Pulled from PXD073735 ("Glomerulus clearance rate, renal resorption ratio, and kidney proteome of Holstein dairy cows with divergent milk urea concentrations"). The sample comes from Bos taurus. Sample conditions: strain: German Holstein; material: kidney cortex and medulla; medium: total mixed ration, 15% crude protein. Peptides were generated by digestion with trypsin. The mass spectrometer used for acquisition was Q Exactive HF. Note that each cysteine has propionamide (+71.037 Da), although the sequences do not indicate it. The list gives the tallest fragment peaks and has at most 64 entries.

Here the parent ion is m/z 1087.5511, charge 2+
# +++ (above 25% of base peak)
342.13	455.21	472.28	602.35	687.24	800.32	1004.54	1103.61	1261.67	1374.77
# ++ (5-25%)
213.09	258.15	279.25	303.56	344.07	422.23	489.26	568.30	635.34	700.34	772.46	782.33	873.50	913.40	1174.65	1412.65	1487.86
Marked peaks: internal-PDE = 342.13 | y12 = 1261.67 | internal-PDEL = 455.21 | y9 = 1004.54 | b7 = 800.32 | b6 = 687.24 | y13 = 1374.77 | y10 = 1103.61 | y5 = 602.35 | y11 = 1174.65 | b7-18 = 782.33 | y8 = 873.50 | internal-PDELL = 568.30 | b8 = 913.40 | y4 = 489.26 | y7 = 772.46 | y14 = 1487.86 | internal-PD = 213.09
Top candidate: (fo)-DTTPDELLSAVMTAVLQDVK (25%); alternatively DT(fo)TPDELLSAVMTAVLQDVK (10%); alternatively DTT(fo)PDELLSAVMTAVLQDVK (10%)
Localization is not certain.
Precursor neutral mass: 2173.088 Da